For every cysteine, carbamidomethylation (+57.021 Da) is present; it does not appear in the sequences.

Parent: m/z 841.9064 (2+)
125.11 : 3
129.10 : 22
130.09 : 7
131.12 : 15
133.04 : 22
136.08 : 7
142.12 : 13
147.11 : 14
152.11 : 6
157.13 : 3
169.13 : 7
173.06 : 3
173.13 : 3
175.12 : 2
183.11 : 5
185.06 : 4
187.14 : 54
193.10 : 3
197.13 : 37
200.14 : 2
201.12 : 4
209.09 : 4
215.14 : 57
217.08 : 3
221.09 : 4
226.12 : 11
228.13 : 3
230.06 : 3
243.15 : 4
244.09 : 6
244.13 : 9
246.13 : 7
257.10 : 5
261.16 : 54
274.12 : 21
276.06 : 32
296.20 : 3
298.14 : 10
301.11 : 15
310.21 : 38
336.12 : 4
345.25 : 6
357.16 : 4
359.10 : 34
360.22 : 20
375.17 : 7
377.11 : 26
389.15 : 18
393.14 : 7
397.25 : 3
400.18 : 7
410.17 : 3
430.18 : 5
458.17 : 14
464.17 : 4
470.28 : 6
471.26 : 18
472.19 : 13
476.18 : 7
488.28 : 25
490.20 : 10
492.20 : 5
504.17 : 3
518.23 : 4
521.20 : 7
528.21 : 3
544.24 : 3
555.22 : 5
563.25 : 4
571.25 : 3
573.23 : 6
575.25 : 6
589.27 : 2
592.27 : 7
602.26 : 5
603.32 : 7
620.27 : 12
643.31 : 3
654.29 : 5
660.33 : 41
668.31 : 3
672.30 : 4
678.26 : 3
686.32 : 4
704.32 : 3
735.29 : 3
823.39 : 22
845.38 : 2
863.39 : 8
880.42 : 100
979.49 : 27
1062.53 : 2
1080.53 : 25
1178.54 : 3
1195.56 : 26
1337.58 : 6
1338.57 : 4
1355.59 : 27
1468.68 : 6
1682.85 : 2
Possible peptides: {"LTICDTVGYGDQVNK": "99%"}
PTMs: only the fixed ones
Monoisotopic mass: 1681.7981 Da
Precursor error: +0.1 ppm
Bonds covered: 12 of 14
Precursor neutral mass: 1681.798 Da
Marked peaks: 129.10 [y1-H2O], 130.09 [y1-NH3], 133.04 [immonium C(cam)], 136.08 [immonium Y], 147.11 [y1], 173.06 [internal-GD], 173.13 [internal-TV-CO], 183.11 [internal-TV-H2O], 187.14 [a2], 193.10 [internal-GY-CO], 197.13 [b2-H2O], 200.14 [internal-QV-CO], 201.12 [internal-TV], 215.14 [b2], 217.08 [internal-DT], 221.09 [internal-GY], 228.13 [internal-QV], 243.15 [y2-H2O], 244.09 [internal-DQ], 244.13 [y2-NH3], 246.13 [internal-IC-CO], 261.16 [y2], 274.12 [internal-IC], 276.06 [internal-CD], 301.11 [internal-GDQ], 310.21 [b3-H2O], 336.12 [internal-YGD], 357.16 [internal-TIC-H2O], 359.10 [internal-CDT-H2O], 360.22 [y3], 375.17 [internal-TIC], 377.11 [internal-CDT], 389.15 [internal-ICD], 393.14 [internal-GYGD], 400.18 [internal-GDQV], 470.28 [y4-H2O], 471.26 [y4-NH3], 476.18 [internal-CDTV], 488.28 [y4], 490.20 [internal-TICD], 660.33 [y6], 686.32 [b6-H2O], 704.32 [b6], 823.39 [y7], 863.39 [y8-NH3], 880.42 [y8], 979.49 [y9], 1062.53 [y10-H2O], 1080.53 [y10], 1178.54 [y11-NH3], 1195.56 [y11], 1337.58 [y12-H2O], 1338.57 [y12-NH3], 1355.59 [y12], 1468.68 [y13]

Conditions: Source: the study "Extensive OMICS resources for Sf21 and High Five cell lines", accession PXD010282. Species in the dataset: Spodoptera frugiperda and Trichoplusia ni. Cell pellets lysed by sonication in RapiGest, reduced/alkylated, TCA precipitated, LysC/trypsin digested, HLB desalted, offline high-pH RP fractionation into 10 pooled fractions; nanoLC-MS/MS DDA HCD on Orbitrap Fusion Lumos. Recorded for this sample: strain: Sf21; material: cells; extract: tryptic peptides, high pH reversed-phase prefractionated; method: MaxQuant Andromeda peak list, HCD FTMS. Enzyme: trypsin. Fragments with a clear isotope pattern were recalculated as singly charged ions.